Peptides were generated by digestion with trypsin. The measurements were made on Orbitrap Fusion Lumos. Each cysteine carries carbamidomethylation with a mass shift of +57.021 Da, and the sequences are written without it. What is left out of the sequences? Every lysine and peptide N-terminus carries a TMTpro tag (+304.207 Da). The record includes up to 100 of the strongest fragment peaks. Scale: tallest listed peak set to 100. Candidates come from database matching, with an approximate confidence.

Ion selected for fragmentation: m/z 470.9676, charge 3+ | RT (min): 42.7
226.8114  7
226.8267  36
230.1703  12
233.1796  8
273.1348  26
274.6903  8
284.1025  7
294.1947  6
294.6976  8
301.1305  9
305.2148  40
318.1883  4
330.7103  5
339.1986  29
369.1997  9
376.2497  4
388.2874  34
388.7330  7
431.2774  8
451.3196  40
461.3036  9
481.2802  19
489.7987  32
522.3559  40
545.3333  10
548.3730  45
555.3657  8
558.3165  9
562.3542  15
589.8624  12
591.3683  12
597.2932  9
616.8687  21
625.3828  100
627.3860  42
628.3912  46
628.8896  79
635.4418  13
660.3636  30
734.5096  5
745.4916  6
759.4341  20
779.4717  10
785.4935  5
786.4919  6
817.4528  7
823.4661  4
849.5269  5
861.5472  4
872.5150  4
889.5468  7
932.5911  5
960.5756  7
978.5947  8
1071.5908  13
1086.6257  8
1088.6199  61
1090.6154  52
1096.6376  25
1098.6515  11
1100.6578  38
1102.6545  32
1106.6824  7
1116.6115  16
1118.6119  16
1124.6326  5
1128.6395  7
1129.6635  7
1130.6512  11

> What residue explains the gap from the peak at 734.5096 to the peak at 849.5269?
The two peaks differ by 115.0173; this matches aspartate (D), residue mass 115.0269.

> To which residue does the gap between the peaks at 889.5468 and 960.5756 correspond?
The spacing comes out at 71.0288. That corresponds to alanine (A), residue mass 71.0371.

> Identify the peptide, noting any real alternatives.
TRDVIAK [98%]

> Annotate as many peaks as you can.
451.3196	y(1)+ +K
522.3559	y(2)+ +A
635.4418	y(3)+ +I
734.5096	y(4)+ +V
849.5269	y(5)+ +D
339.1986	b(3)++ +TRD
388.7330	b(4)++ +V
889.5468	b(5)+ +I
960.5756	b(6)+ +A
545.3333	b(2)-NH3+
660.3636	b(3)-NH3+
759.4341	b(4)-NH3+
872.5150	b(5)-NH3+
861.5472	a(5)+
305.2148	tag ion

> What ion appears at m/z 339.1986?
Peak m/z 339.1986 -> b(3)++: the first 3 residues (TRD), charge 2+.